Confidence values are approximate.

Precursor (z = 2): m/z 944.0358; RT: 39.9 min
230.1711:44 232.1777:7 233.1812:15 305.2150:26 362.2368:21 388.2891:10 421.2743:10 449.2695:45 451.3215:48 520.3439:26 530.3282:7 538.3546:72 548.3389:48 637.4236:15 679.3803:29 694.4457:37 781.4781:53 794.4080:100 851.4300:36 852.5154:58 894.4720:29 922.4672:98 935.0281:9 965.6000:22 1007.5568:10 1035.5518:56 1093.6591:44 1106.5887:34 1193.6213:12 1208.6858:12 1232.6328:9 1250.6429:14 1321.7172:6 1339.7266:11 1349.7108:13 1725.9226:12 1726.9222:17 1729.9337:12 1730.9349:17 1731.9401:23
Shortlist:
1. [+304.2071]-GSVMDGAIASGVSK[+304.2071], probability 0.99
Modified residues: a TMTpro tag on the N-terminus and a TMTpro tag on K14 | Backbone bonds with an ion: 13 of 13 | Species: Mus musculus | Residues the ladder does not order: none
Fragment ions:
230.1711 44 unknown
232.1777 7 unknown
233.1812 15 unknown
305.2150 26 whole tag
362.2368 21 b1
388.2891 10 unknown
421.2743 10 a2
449.2695 45 b2
451.3215 48 y1
520.3439 26 a3
530.3282 7 b3-H2O
538.3546 72 y2
548.3389 48 b3
637.4236 15 y3
679.3803 29 b4
694.4457 37 y4
781.4781 53 y5
794.4080 100 b5
851.4300 36 b6
852.5154 58 y6
894.4720 29 a7
922.4672 98 b7
935.0281 9 precursor-H2O²⁺
965.6000 22 y7
1007.5568 10 a8
1035.5518 56 b8
1093.6591 44 y9
1106.5887 34 b9
1193.6213 12 b10
1208.6858 12 y10
1232.6328 9 b11-H2O
1250.6429 14 b11
1321.7172 6 y11-H2O
1339.7266 11 y11
1349.7108 13 b12
1725.9226 12 unknown
1726.9222 17 unknown
1729.9337 12 unknown
1730.9349 17 unknown
1731.9401 23 unknown

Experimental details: The sample is from Mus musculus. Conditions of this sample: run type: fraction series; material: liver; fraction: 48. Proteolysis was carried out with trypsin. Spectra were acquired by HCD fragmentation; the instrument was Orbitrap Exploris 480.